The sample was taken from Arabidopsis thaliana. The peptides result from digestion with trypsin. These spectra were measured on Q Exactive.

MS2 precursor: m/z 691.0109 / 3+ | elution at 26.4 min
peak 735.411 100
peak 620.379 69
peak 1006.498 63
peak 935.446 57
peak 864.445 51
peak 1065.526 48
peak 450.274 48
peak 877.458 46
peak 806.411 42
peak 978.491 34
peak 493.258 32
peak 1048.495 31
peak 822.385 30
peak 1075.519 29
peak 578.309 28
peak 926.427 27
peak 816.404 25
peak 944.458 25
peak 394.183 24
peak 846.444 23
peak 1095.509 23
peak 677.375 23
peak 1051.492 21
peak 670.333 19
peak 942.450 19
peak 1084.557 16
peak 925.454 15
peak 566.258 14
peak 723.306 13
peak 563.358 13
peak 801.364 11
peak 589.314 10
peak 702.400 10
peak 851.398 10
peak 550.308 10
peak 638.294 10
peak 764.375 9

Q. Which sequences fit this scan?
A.
1. AINAAHVEAESNEN(deam)GIGFVK (very strong, 99%)

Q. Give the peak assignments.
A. 394.183 int NAAH | 450.274 y4 | 550.308 a6 | 563.358 y5 | 578.309 b6 | 620.379 y6 | 677.375 b7 | 735.411 y7 | 806.411 b8 | 846.444 y8-H2O | 864.445 y8 | 877.458 b9 | 935.446 y18-NH3++ | 978.491 y9 | 1006.498 b10 | 1048.495 y10-NH3 | 1065.526 y10 | 1075.519 b11-H2O